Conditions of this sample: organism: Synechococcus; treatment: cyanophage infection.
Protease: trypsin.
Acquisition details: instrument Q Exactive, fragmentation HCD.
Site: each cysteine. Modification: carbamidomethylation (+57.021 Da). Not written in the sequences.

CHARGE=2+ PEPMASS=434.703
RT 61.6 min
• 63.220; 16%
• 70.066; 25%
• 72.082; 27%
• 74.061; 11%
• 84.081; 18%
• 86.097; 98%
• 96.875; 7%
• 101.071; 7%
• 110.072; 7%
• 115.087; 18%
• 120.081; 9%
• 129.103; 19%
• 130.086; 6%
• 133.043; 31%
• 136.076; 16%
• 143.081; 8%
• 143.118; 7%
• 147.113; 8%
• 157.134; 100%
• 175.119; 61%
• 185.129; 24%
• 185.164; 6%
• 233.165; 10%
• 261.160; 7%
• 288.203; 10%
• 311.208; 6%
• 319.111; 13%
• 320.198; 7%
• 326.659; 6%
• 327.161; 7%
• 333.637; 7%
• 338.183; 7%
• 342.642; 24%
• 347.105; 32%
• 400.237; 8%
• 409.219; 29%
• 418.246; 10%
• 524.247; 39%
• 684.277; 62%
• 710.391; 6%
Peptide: ALCN(deam)AYR
Chance of being right: 99%
Modified residues: deamidation on N4
Molecular formula: C36H57N11O12S
Calculated monoisotopic mass: 867.3909 Da
Explained intensity: 60%
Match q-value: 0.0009
Order not fixed by the main ion series: A1-L2
Assigned peaks: y1+ 175.119, y2+ 338.183, y3+ 409.219, y4+ 524.247, y5+ 684.277, y5++ 342.642, b2+ 185.129, a2+ 157.134, imm. L/I 86.097, imm. C(cam) 133.043, imm. Y 136.076